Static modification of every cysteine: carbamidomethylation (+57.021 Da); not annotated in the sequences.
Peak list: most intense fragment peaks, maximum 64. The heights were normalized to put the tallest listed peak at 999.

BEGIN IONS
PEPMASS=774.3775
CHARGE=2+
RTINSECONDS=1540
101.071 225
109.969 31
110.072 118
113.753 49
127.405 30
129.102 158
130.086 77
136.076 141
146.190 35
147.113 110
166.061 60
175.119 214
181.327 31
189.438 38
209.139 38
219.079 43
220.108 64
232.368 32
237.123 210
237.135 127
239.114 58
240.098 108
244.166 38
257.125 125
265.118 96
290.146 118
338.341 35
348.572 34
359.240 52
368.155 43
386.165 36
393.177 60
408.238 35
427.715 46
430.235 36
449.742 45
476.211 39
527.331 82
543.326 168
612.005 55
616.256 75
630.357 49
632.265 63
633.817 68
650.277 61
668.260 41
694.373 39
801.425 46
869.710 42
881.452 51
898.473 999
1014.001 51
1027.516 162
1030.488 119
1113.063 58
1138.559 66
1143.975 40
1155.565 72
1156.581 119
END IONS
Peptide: TYQQEPGNAAEALR (0.99)
PTMs: none | Calculated monoisotopic mass: 1546.7376 Da | Error: +1.8 ppm | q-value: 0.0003 | Order not shown by the fragments: T1-Y2, G7-N8, A9-E11, A12-L13
Fragment matches: 175.119 = y1 | 359.240 = y3 | 630.357 = y6 | 801.425 = y8 | 898.473 = y9 | 449.742 = y9^2+ | 1027.516 = y10 | 1155.565 = y11 | 265.118 = b2 | 393.177 = b3 | 650.277 = b5 | 881.452 = y9-NH3 | 632.265 = b5-H2O | 237.123 = a2 | 257.125 = internal-QQ | 368.155 = internal-QQE-H2O | 386.165 = internal-QQE | 101.071 = Q immonium | 136.076 = Y immonium

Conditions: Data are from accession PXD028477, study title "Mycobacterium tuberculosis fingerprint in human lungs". Species in the dataset: Homo sapiens and Mycobacterium tuberculosis H37Rv. Conditions of this sample: material: exhaled breath condensate; extract: total protein, trypsin digest. Proteins were digested with trypsin. Spectrometer: Q Exactive HF-X.